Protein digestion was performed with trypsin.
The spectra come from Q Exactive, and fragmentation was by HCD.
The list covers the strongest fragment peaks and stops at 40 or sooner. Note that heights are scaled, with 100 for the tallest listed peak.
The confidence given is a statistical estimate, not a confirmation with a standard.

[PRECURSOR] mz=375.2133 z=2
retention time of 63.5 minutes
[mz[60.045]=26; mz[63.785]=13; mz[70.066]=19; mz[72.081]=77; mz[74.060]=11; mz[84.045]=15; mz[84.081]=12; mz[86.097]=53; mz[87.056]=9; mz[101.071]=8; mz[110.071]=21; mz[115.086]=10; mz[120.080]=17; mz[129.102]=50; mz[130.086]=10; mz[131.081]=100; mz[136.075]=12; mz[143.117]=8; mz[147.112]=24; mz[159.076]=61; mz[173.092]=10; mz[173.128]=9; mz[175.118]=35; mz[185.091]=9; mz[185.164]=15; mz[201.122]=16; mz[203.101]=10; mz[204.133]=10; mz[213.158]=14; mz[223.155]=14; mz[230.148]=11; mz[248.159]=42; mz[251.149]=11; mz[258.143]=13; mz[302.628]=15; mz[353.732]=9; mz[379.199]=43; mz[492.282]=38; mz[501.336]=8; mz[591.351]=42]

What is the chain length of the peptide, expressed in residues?
Length: 7 residues.

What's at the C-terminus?
Lysine (K)

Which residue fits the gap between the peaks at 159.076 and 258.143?
gap=99.067; residue=valine (V); residue mass=99.068

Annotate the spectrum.
147.112 [y1 +K]; 248.159 [y2 +T]; 379.199 [y3 +M]; 492.282 [y4 +I]; 591.351 [y5 +V]; 159.076 [b2 +SA]; 258.143 [b3 +V]; 129.102 [y1-H2O]; 130.086 [y1-NH3]; 60.045 [a1]; 131.081 [a2]; 230.148 [a3]; 185.164 [VI-CO internal]; 213.158 [VI internal]; 72.081 [immonium V]; 74.060 [immonium T]; 84.081 [immonium K-NH3]; 86.097 [immonium L/I]

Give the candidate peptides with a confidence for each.
SAVIMTK
How sure: almost certain

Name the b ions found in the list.
b2 and b3.

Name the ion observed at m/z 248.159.
The ion y2 accounts for m/z 248.159: the last 2 residues (TK), charge 1+.

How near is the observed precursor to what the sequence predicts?
Compared with the calculated m/z (375.2149), the error amounts to -4.3 ppm.

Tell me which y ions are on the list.
y1, y2, y3, y4 and y5.